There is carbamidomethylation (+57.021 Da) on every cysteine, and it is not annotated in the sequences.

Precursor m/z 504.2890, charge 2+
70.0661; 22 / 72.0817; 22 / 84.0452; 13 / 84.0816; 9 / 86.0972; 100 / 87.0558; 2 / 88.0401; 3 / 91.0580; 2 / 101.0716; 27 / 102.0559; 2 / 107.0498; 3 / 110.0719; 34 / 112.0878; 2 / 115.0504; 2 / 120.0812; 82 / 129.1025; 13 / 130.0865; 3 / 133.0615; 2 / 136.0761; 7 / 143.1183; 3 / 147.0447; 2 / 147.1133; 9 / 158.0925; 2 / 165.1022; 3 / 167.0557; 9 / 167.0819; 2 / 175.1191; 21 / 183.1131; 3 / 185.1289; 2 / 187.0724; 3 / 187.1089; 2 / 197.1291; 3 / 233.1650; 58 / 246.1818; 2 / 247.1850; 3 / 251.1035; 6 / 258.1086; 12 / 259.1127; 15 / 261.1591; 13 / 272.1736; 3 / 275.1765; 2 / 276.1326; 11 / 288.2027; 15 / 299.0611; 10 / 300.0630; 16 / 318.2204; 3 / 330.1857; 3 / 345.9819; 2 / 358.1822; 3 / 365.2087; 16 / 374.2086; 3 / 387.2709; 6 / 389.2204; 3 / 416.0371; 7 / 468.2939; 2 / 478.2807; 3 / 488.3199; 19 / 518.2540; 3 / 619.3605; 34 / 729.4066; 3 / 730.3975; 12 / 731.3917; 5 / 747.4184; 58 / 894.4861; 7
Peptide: LFQMTVLR [0.99]
PTMs: none; Explained intensity: 68%; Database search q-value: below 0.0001; Protein match: Penicillin amidase (Pden_4002, A1B974); Residues: 83-90; Species: Paracoccus denitrificans; Measured neutral mass: 1006.563 Da; Stretches of unproven order: none
Assignments: 72.0817: imm V; 84.0452: imm Q-NH3; 86.0972: imm L/I; 101.0716: imm Q; 112.0878: imm R-NH3; 120.0812: imm F; 158.0925: y1-NH3+; 175.1191: y1+; 233.1650: a2+; 261.1591: b2+; 276.1326: int(FQ); 288.2027: y2+; 365.2087: y6-H2O++; 374.2086: y6++; 387.2709: y3+; 389.2204: b3+; 488.3199: y4+; 619.3605: y5+; 729.4066: y6-H2O+; 730.3975: y6-NH3+; 747.4184: y6+; 894.4861: y7+

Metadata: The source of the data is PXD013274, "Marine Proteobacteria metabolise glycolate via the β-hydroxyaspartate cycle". The sample derives from Paracoccus denitrificans PD1222. Proteolysis was carried out with trypsin. MS used: Q Exactive.